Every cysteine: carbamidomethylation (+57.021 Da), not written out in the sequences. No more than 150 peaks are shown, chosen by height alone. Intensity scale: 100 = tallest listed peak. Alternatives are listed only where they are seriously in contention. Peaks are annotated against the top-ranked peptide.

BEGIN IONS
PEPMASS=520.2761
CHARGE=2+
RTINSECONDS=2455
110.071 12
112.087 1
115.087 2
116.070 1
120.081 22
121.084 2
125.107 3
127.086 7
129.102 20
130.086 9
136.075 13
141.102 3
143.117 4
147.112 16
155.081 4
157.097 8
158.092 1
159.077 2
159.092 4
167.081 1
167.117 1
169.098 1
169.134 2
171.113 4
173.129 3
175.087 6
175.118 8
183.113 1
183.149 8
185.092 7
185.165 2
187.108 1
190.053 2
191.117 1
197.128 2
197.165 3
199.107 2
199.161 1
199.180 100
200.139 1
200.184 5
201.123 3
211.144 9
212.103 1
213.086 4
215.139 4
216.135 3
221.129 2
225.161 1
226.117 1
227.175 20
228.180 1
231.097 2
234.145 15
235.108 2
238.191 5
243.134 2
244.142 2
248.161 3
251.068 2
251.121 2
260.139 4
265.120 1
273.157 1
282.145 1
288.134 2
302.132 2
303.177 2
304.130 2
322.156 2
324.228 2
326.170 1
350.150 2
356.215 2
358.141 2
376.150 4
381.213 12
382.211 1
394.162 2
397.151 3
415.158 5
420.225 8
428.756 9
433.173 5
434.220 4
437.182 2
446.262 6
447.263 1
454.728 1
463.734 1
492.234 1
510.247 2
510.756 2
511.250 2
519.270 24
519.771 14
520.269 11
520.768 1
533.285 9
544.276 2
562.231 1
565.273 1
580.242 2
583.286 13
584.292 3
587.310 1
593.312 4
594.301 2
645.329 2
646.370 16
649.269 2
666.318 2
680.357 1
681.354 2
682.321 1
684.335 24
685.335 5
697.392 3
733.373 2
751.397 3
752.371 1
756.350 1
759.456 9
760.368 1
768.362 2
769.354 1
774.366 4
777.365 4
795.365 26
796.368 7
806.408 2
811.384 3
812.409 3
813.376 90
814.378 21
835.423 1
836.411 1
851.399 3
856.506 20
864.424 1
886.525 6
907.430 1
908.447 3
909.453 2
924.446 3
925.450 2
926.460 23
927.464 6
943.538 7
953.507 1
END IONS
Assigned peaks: Imm-F 120.08, Imm-F iso1 121.08, y1-H2O 129.10, y1-NH3 130.09, y1 147.11, Imm-W 159.09, a2 199.18, a2 iso1 200.18, internal-IE-CO 215.14, y2-H2O 216.14, b2 227.18, b2 iso1 228.18, y2 234.15, internal-IE 243.13, internal-W(+15.99)F-CO 322.16, internal-W(+15.99)F 350.15, b3 356.22, y7-H2O^2+ 454.73, y7^2+ 463.73, internal-EW(+15.99)FT 580.24, y5-H2O 666.32, y5 684.34, y5 iso1 685.34, y6-H2O 795.37, y6-H2O iso1 796.37, b6 806.41, y6 813.38, y6 iso1 814.38, y7-H2O 908.45, y7-H2O iso1 909.45, y7 926.46, y7 iso1 927.46
Proposed sequence: IIEW(+15.99)FTSK [leaning, 65%]
Observed mass: 1038.538 Da

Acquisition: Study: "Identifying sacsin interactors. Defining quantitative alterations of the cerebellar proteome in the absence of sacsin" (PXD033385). The study covers Homo sapiens and Mus musculus. Conditions of this sample: strain: C57BL/6; material: cerebellum; genotype: wild type; extract: whole tissue lysate (8 M urea); method: Orbitrap Exploris 480. Digestion was done with trypsin. Fragmentation | HCD.